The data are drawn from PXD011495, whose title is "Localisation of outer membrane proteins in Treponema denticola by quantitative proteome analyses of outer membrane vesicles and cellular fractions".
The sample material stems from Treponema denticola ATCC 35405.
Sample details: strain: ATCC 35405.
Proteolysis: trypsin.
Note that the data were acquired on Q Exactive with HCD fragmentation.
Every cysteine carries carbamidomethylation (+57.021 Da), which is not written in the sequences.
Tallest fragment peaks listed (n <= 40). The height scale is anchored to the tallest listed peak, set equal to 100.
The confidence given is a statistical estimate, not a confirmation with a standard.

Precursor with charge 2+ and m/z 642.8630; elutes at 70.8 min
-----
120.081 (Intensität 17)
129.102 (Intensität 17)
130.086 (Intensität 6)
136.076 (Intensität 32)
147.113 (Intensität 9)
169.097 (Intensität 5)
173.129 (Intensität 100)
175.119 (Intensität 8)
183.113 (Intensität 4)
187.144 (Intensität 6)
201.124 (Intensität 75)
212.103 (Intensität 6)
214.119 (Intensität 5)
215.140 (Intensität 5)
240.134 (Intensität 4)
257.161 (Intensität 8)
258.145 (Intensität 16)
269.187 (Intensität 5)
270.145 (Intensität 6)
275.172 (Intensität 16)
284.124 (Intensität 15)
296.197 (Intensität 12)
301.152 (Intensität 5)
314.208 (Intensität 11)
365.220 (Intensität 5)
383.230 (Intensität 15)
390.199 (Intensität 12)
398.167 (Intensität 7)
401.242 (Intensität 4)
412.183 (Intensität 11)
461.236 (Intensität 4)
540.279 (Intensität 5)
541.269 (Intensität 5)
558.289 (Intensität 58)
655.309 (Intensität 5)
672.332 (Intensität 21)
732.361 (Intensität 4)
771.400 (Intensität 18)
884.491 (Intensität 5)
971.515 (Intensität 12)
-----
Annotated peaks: 147.113 -> y1 +K, 275.172 -> y2 +Q, 390.199 -> y3 +D, 461.236 -> y4 +A, 558.289 -> y5 +P, 672.332 -> y6 +N, 771.400 -> y7 +V, 884.491 -> y8 +I, 971.515 -> y9 +S, 201.124 -> b2 +SL, 314.208 -> b3 +L, 401.242 -> b4 +S, 129.102 -> y1-H2O, 130.086 -> y1-NH3, 257.161 -> y2-H2O, 258.145 -> y2-NH3, 540.279 -> y5-H2O, 655.309 -> y6-NH3, 183.113 -> b2-H2O, 296.197 -> b3-H2O, 383.230 -> b4-H2O, 173.129 -> a2, 169.097 -> int. PA, 212.103 -> int. NP, 214.119 -> int. VN, 284.124 -> int. PAD, 398.167 -> int. NPAD, 412.183 -> int. PADQ
Rank 1: SLLSIVNPADQK (confidence 0.99)
Molecular formula: C56H97N15O19; Error: +2.3 ppm; Backbone bonds with an ion: 10 of 11; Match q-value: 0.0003; Source protein: ParB family protein (TDE_0606, Q73Q38); Protein positions: 193-204; Organism: Treponema denticola; Precursor neutral mass: 1283.711 Da